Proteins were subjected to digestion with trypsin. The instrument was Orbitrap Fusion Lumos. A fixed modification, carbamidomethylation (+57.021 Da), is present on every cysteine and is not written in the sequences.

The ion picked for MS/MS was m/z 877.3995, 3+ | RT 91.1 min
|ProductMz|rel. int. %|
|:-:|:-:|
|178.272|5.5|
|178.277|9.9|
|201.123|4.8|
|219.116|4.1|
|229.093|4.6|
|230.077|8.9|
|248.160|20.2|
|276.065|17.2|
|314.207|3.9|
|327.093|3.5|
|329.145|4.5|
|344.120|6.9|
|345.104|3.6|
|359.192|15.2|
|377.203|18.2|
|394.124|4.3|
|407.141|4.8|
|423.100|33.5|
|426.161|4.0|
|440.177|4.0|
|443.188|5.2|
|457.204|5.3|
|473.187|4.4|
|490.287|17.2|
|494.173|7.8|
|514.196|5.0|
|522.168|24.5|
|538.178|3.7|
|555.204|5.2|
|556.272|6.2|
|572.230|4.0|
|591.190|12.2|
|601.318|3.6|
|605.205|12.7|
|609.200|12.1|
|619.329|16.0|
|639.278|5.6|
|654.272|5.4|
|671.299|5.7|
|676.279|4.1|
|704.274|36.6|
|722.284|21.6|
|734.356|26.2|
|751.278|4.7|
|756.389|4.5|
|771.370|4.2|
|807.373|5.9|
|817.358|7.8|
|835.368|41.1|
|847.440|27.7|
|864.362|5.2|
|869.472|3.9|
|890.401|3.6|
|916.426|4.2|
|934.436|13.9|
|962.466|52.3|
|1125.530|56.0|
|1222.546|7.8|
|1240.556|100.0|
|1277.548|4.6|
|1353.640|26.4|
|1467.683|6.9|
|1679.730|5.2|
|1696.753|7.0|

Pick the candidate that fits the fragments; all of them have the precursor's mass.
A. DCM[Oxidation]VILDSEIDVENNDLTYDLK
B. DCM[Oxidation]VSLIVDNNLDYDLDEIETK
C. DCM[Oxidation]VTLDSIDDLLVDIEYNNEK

B, i.e. DCM[Oxidation]VSLIVDNNLDYDLDEIETK.

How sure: near certain
Interpreted peaks: int SL at 201.123, int NN at 229.093, int DN at 230.077, y2 at 248.160, b2 at 276.065, int SLI at 314.207, int VDN at 329.145, int DNN at 344.120, y3-H2O at 359.192, y3 at 377.203, int DYD at 394.124, int CM[Oxidation]V at 407.141, b3 at 423.100, int VDNN at 443.188, int DNNL at 457.204, int DLDE at 473.187, y4 at 490.287, a4 at 494.173, b4 at 522.168, b5-H2O at 591.190, y5-H2O at 601.318, b5 at 609.200, y5 at 619.329, b6-H2O at 704.274, b6 at 722.284, y6 at 734.356, b7-CH4SO at 771.370, a7 at 807.373, b7-H2O at 817.358, b7 at 835.368, y7 at 847.440, b8-H2O at 916.426, b8 at 934.436, y8 at 962.466, y9 at 1125.530, y10-H2O at 1222.546, y10 at 1240.556, b11 at 1277.548, y11 at 1353.640, y12 at 1467.683, y14-NH3 at 1679.730, y14 at 1696.753